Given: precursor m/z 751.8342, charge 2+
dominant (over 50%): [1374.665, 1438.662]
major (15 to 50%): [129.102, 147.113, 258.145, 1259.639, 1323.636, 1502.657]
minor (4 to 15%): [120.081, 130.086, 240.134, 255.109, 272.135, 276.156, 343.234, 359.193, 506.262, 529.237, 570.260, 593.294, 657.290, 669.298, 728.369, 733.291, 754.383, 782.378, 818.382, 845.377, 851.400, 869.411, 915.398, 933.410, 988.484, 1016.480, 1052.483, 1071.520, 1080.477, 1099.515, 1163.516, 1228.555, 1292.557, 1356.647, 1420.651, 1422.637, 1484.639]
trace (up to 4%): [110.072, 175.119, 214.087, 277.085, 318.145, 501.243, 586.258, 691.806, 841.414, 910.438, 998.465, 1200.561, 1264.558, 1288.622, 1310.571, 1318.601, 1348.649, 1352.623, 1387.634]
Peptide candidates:
1. DRQEGM(ox)ISFM(ox)EK | 99%
Modifications: oxidation on M6 and oxidation on M10
Formula: C61H99N17O23S2
Calculated monoisotopic mass: 1501.6541 Da
Precursor error: -0.2 ppm
Cleavages seen: 10 of 11
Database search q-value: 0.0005
Observed mass: 1501.654 Da
Residues the ladder does not order: Q3-E4
Fragment matches: y1 at 147.113, y2 at 276.156, y4 at 570.260, y5 at 657.290, y11 at 1387.634, b2 at 272.135, b4 at 529.237, b5 at 586.258, b6 at 733.291, b8 at 933.410, b9 at 1080.477, y1-H2O at 129.102, y1-NH3 at 130.086, y2-H2O at 258.145, y3-CH4SO at 359.193, y4-CH4SO at 506.262, y5-CH4SO at 593.294, y8-CH4SO at 910.438, y11-CH4SO at 1323.636, b2-NH3 at 255.109, b6-CH4SO at 669.298, b7-CH4SO at 782.378, b8-CH4SO at 869.411, b8-H2O at 915.398, b9-CH4SO at 1016.480, b10-CH4SO at 1163.516, b11-CH4SO at 1292.557, a4 at 501.243, a9 at 1052.483, precursor at 1502.657, Imm-F at 120.081

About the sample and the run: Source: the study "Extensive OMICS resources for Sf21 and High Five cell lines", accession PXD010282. Species in the dataset: Spodoptera frugiperda and Trichoplusia ni. Sample details: strain: Sf21; material: cells; extract: tryptic peptides, high pH reversed-phase prefractionated; method: MaxQuant Andromeda peak list, HCD FTMS. The digesting enzyme was trypsin. Multiply charged fragments may be listed at their singly charged m/z, since the data were charge-deconvoluted.